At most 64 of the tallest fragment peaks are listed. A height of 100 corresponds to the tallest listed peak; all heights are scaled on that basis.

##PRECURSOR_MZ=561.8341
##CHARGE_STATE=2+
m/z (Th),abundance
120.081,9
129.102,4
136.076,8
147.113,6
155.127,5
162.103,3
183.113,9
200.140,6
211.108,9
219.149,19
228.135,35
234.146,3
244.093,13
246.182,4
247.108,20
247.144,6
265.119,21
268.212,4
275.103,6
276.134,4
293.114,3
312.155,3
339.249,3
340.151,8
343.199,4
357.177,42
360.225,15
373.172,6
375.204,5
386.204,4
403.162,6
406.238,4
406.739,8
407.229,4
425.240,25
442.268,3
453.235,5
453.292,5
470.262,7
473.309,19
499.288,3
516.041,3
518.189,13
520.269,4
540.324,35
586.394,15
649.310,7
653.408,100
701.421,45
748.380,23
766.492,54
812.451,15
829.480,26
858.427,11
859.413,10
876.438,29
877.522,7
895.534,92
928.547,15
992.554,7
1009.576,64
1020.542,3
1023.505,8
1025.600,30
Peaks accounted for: 653.408 = y6; 895.534 = y8; 1009.576 = y9; 766.492 = y7; 357.177 = b3; 540.324 = y5; 228.135 = b2; 244.093 = int NE; 211.108 = b2-NH3; 340.151 = b3-NH3; 992.554 = y9-NH3; 470.262 = b4; 877.522 = y8-H2O; 200.140 = a2; 453.235 = b4-NH3; 155.127 = y1; 453.292 = y4; 386.204 = int LSNA; 268.212 = y2; 339.249 = y3; 442.268 = a4
Likeliest peptide: INEILSNALK[+8.0142] [99%]
Monoisotopic mass: 1121.6536 Da
Matched intensity: 51%
Cleavages seen: 9 of 9
Taxon: Homo sapiens
Measured neutral mass: 1121.654 Da
Residues whose order the peaks leave open: none

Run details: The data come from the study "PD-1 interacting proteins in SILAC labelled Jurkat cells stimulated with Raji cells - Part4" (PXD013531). Taxonomy: Homo sapiens. Sample details: strain: Jurkat T cells with heavy-labelled Raji B cells; material: PD-1-OST affinity-purified complexes from cell lysate; extract: Strep-Tactin affinity purification. Digestion: trypsin. For these measurements the instrument was Orbitrap Fusion Lumos. Processing: isotope clusters collapsed and converted to charge 1; other peaks left as measured.